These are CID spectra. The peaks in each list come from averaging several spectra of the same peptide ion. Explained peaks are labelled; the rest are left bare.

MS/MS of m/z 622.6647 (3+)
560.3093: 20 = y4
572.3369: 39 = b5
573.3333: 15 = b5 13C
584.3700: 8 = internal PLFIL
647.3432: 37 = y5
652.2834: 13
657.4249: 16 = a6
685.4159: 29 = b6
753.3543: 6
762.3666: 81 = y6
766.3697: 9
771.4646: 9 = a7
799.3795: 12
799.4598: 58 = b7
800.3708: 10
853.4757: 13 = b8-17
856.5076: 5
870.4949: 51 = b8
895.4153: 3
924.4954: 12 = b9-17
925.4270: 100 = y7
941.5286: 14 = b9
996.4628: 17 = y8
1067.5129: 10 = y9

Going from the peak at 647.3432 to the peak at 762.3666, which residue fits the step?
The distance between the peaks is 115.0234, which fits the residue mass of aspartate (D), 115.0269.

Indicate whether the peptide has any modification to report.
No modifications to list.

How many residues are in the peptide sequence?
Its length is 16 residues.

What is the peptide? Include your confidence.
TPLFILNAAYDSWQVK [almost certain]

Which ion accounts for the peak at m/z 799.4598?
For m/z 799.4598, the assignment is b7: the first 7 residues (TPLFILN), charge 1+.